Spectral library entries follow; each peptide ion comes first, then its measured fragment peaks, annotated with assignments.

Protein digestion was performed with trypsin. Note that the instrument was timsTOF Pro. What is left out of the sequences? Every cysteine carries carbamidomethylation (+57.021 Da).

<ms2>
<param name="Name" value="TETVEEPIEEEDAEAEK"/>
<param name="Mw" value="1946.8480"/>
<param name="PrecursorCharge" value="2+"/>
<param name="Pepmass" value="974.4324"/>
<mz>314.133 332.145 413.203 425.168 431.211 443.176 476.240 524.237 542.247 547.270 560.253 596.692 630.232 653.276 662.296 671.289 672.290 689.295 727.251 750.330 754.196 792.342 803.840 859.390 859.887 886.368 920.385 930.331 952.384 964.923 966.817 976.412 1049.429 1259.558 1388.607 1732.619 1928.844 1948.856 1949.666 1950.761</mz>
<intensity>59 174 167 54 82 69 61 62 164 104 180 66 73 88 67 117 149 475 55 77 60 62 90 60 345 116 72 107 99 301 78 84 98 458 245 156 652 989 1000 202</intensity>
<assignment>"b(3)-H2O" "b(3)" "b(4)-H2O" "" "b(4)" "" "y(4)" "" "b(5)-H2O" "y(5)" "b(5)" "" "" "" "y(6)" "b(6)-H2O" "" "b(6)" "" "y(13)-H2O++" "" "" "" "y(15)++" "" "" "y(8)" "" "" "" "" "" "y(9)" "y(11)" "y(12)" "" "" "" "" ""</assignment>
</ms2>
Probability correct: 99%